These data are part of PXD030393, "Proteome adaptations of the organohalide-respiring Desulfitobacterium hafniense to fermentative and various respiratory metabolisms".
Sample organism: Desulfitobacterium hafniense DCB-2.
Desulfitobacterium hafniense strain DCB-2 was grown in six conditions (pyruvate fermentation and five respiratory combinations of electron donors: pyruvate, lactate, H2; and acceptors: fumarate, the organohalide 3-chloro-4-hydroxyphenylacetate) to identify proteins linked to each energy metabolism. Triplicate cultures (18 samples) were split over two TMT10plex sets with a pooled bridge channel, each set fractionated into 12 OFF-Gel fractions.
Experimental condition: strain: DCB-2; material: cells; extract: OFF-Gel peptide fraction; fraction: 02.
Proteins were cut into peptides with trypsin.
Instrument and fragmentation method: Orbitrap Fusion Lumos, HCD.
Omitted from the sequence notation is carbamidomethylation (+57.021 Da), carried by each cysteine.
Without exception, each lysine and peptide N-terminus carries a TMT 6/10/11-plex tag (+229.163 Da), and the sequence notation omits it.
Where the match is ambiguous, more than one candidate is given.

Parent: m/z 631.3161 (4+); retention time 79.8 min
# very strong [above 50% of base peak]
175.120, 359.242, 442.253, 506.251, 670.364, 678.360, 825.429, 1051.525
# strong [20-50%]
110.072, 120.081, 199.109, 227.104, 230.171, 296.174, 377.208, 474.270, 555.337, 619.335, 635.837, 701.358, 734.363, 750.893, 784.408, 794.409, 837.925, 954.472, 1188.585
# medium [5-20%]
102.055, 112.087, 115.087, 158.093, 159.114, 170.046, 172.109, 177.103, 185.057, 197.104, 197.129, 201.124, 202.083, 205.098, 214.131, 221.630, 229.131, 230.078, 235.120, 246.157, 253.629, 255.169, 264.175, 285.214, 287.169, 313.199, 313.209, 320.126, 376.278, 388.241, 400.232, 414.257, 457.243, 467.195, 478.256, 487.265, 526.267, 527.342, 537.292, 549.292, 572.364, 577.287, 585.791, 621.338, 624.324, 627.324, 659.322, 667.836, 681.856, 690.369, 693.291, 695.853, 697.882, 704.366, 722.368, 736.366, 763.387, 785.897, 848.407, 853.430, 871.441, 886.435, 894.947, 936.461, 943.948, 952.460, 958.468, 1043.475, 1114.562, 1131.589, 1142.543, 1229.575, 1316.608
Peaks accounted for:
175.120	y1
246.157	y2
359.242	y3
474.270	y4
621.338	y5
678.360	y6
825.429	y7
954.472	y8
1051.525	y9
526.267	y9^2
1188.585	y10
701.358	y12^2
750.893	y13^2
794.409	y14^2
837.925	y15^2
894.947	y16^2
952.460	y17^2
377.208	b1
506.251	b2
619.335	b3
734.363	b4
848.407	b5
667.836	b10^2
736.366	b11^2
158.093	y1-NH3
229.131	y2-NH3
457.243	y4-NH3
936.461	y8-H2O
585.791	y10-H2O^2
785.897	y14-NH3^2
886.435	y16-NH3^2
943.948	y17-NH3^2
442.253	b2-CH4SO
555.337	b3-CH4SO
670.364	b4-CH4SO
784.408	b5-CH4SO
871.441	b6-CH4SO
958.468	b7-CH4SO
1114.562	b9-CH4SO
659.322	b10-NH3^2
478.256	a2
177.103	internal-FG-CO
199.109	internal-PE-CO
202.083	internal-NS
205.098	internal-FG
214.131	internal-GR
227.104	internal-PE
230.078	internal-DN
235.120	internal-HP
313.199	internal-VGR
320.126	internal-GFD
400.232	internal-SVGR
467.195	internal-FGFD
693.291	internal-PEFGFD
102.055	imm(E)
110.072	imm(H)
112.087	imm(R-NH3)
120.081	imm(F)
230.171	whole tag
Proposed peptide: M(+15.99)EIDNSSVGRHPEFGFDIAR
Est. probability: 99%
PTMs: oxidation on M1 | Matched intensity: 79% | Bond coverage: 18 of 19 | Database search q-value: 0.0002 | From protein: Succinate--CoA ligase (ADP-forming) (Dhaf_3089, B8G051) | Position in protein: 208-227 | Species: Desulfitobacterium hafniense | Measured neutral mass: 2521.235 Da | Order not shown by the fragments: G9-R10